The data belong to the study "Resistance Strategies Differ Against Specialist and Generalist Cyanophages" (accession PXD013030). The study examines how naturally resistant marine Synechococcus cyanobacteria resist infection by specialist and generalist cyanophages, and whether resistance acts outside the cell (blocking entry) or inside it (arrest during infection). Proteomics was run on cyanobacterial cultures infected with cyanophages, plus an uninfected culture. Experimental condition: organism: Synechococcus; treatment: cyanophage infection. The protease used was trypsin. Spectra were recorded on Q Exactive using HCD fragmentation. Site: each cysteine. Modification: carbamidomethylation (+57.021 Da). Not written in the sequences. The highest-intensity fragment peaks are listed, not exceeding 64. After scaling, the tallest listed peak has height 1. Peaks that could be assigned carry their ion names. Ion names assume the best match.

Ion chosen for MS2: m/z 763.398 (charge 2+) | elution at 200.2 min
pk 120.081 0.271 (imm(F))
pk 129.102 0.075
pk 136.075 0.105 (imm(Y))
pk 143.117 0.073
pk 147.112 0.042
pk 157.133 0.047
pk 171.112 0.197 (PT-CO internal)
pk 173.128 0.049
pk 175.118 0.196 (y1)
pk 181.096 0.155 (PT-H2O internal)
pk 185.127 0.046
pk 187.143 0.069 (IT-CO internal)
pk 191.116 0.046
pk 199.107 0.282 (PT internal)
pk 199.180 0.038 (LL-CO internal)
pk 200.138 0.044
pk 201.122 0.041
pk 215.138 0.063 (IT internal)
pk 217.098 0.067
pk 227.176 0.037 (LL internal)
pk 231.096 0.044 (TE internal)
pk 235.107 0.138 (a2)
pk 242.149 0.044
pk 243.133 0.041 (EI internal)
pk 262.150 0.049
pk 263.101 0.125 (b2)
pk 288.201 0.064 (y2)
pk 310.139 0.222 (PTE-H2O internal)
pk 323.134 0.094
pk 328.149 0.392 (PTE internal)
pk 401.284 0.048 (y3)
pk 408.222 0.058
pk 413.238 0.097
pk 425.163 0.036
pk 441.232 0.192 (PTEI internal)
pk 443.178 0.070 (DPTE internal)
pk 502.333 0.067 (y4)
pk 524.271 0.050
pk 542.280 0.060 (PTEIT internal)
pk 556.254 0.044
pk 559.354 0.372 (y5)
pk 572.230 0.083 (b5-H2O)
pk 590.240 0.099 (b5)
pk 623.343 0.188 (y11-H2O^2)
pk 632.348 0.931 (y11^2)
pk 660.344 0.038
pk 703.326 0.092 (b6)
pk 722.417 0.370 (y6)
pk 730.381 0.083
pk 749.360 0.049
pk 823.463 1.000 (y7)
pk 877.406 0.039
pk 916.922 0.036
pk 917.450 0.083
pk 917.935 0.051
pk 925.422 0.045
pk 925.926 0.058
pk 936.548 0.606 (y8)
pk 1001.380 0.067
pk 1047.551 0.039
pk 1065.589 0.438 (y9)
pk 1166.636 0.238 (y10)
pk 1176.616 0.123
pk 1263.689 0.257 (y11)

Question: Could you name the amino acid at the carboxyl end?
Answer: Arginine, i.e. R.

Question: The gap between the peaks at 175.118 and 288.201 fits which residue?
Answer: Taking the difference yields 113.083, in agreement with leucine or isoleucine (L/I), residue mass 113.084.

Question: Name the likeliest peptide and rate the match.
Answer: FDPTEITYGTLLR (99%)

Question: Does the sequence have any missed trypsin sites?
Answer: No missed cleavages.